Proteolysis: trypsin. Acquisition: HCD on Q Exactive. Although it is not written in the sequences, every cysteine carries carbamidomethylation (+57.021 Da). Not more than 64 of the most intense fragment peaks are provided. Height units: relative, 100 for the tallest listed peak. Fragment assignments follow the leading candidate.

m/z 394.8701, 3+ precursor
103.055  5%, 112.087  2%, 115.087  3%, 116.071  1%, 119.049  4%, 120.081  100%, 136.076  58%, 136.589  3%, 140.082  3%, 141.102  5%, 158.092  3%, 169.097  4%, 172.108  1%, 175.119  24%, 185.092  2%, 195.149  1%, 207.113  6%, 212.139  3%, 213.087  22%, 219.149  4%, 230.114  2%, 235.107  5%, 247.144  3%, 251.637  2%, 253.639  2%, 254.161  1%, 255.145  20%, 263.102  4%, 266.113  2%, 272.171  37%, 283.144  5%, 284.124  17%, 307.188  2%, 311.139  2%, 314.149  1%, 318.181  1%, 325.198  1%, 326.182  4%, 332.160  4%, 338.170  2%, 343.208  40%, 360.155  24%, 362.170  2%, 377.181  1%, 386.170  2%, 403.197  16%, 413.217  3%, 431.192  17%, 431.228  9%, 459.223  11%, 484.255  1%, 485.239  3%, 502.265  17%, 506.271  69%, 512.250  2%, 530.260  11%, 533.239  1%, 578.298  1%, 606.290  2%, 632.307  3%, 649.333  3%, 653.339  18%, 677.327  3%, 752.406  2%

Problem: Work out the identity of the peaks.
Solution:
y1 175.119
y2 272.171
y2(2+) 136.589
y3 343.208
y3(2+) 172.108
y4 506.271
y4(2+) 253.639
y5 653.339
y6 752.406
b2 169.097
b3 284.124
b4 431.192
b5 530.260
b6 677.327
y1-NH3 158.092
y2-H2O 254.161
y2-NH3 255.145
y3-H2O 325.198
y3-NH3 326.182
b3-H2O 266.113
b5-H2O 512.250
a2 141.102
a4 403.197
a5 502.265
a6 649.333
internal-PD-CO 185.092
internal-YA-CO 207.113
internal-PD 213.087
internal-FV-CO 219.149
internal-YA 235.107
internal-FV 247.144
internal-DF 263.102
internal-FY-CO 283.144
internal-FY 311.139
internal-YAP 332.160
internal-PDF 360.155
internal-DFV 362.170
internal-PDFV 459.223
internal-PDFVF 606.290
imm R-NH3 112.087
imm F 120.081
imm Y 136.076

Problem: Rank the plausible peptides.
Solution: APDFVFYAPR, very high

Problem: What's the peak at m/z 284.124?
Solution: It is b3 at m/z 284.124: the first 3 residues (APD), charge 1+.

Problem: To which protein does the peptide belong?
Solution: Moesin (MSN, P26038), residues 264 to 273 (not unique: other genes encoding it, 2).

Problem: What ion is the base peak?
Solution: The identity of the m/z 120.081 peak is imm F: the immonium ion of phenylalanine.

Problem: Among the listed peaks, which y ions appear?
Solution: y1, y2, y3, y4, y5 and y6.